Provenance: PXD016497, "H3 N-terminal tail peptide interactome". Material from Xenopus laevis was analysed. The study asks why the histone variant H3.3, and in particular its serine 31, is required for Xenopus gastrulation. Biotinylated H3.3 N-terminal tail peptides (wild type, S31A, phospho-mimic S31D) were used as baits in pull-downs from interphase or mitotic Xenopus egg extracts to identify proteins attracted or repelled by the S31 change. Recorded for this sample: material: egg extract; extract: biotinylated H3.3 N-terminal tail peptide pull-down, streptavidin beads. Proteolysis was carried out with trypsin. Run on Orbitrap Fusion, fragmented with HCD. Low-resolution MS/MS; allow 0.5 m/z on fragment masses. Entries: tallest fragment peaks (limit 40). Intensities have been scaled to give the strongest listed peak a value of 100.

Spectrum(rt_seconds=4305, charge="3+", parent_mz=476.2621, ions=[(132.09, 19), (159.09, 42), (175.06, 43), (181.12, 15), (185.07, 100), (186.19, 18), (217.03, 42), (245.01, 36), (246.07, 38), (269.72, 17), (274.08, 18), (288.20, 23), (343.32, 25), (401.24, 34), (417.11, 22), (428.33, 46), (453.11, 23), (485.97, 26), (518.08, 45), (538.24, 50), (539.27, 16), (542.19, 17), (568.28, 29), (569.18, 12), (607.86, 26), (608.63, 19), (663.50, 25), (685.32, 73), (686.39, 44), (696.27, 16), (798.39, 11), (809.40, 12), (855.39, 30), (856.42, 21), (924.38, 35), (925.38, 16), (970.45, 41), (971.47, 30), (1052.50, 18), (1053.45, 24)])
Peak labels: 175.06 [y1 +R]; 288.20 [y2 +I]; 401.24 [y3 +L]; 538.24 [y4 +H]; 269.72 [y4(2+)]; 685.32 [y5 +F]; 343.32 [y5(2+)]; 798.39 [y6 +L]; 855.39 [y7 +G]; 428.33 [y7(2+)]; 970.45 [y8 +D]; 485.97 [y8(2+)]; 607.86 [y10(2+) +DE]; 185.07 [a2]; 539.27 [y4 M+1]; 856.42 [y7 M+1]; 971.47 [y8 M+1]
Possible sequences:
- VIDEDGLFHLIR, 99%
PTMs: none
Molecular formula: C65H103N17O19
Monoisotopic mass: 1425.7616 Da
Error: +2.0 ppm
Share of listed intensity explained: 51%
Cleavages seen: 9 of 11
Protein: Replication factor C subunit 1 (rfc1.L, A0A974DXM6)
Neutral mass: 1425.764 Da